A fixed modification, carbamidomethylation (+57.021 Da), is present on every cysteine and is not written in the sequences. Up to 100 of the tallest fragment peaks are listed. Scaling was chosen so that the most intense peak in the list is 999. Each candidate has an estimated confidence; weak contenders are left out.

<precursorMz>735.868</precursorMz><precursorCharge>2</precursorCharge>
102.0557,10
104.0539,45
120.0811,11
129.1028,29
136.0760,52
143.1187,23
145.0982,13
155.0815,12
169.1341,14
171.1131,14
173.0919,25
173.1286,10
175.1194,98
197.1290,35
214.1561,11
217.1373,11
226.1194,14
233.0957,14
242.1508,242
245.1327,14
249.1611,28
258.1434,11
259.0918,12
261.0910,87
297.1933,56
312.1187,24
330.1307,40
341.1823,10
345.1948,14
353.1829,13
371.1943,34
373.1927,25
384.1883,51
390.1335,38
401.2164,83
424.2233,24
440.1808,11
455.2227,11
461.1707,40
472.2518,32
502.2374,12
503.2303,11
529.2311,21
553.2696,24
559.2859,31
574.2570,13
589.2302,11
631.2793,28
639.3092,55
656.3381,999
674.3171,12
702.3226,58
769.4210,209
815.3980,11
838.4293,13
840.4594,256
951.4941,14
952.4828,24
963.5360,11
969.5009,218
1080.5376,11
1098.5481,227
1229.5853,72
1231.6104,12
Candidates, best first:
- AGLMEEALPSAPER	99%
PTMs: none | Formula: C62H103N17O22S | Monoisotopic mass: 1469.7184 Da | Matched intensity: 86% | Backbone bonds with an ion: 10 of 13 | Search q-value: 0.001 | Protein: Prolyl hydroxylase EGLN2 (EGLN2, Q96KS0) | Location: 163-176 | Taxon: Homo sapiens | Residues whose order the peaks leave open: A1-L3, P12-E13
Ions assigned: immonium E = 102.0557; immonium M = 104.0539; internal-GL-CO = 143.1187; internal-GL = 171.1131; y1 = 175.1194; a3 = 214.1561; internal-LM-CO = 217.1373; internal-ME-CO = 233.0957; b3 = 242.1508; internal-LM = 245.1327; internal-EE = 259.0918; internal-ME = 261.0910; internal-EEA-H2O = 312.1187; internal-EEA = 330.1307; a4 = 345.1948; internal-PSAP = 353.1829; b4 = 373.1927; y3-NH3 = 384.1883; internal-MEE = 390.1335; y3 = 401.2164; y4-NH3 = 455.2227; internal-MEEA = 461.1707; y4 = 472.2518; b5 = 502.2374; y5 = 559.2859; b6 = 631.2793; y6-NH3 = 639.3092; y6 = 656.3381; a7 = 674.3171; b7 = 702.3226; y7 = 769.4210; b8 = 815.3980; y8 = 840.4594; y9-H2O = 951.4941; y9-NH3 = 952.4828; y9 = 969.5009; y10-H2O = 1080.5376; y10 = 1098.5481; y11 = 1229.5853

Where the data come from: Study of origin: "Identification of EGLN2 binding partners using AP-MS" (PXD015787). The sample was taken from Homo sapiens. Conditions of this sample: material: cell lysate GST pull-down; extract: GST affinity purification, tryptic peptides. Protease: trypsin. Tandem mass spectra were obtained on Q Exactive by means of HCD fragmentation.